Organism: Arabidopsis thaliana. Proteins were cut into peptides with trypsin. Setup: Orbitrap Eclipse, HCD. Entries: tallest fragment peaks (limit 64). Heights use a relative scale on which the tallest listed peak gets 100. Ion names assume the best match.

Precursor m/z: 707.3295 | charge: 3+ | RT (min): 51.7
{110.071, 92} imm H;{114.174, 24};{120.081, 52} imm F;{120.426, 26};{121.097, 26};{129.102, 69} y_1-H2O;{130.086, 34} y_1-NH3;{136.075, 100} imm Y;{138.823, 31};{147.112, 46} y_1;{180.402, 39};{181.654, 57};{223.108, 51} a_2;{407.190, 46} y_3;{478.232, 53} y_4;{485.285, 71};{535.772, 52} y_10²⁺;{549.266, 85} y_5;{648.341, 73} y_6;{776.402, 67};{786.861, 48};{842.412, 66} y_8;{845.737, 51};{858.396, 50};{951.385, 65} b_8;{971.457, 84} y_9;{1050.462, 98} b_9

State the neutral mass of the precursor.
2118.967 Da, i.e. (m/z − 1.00728) × 3.

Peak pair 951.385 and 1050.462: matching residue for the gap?
Observed difference: 99.077. Matching residue: valine (V). Residue mass: 99.068.

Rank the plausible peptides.
YSFSHVDDVVEGHVAAMEK
Confidence: 99%

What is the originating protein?
RNA helicase (AXX17_At4g38160, A0A178US90), residues 767 to 785; it is shared, with other genes numbering 3.

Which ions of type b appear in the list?
b8 and b9.

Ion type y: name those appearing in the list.
y1, y3, y4, y5, y6, y8, y9 and y10.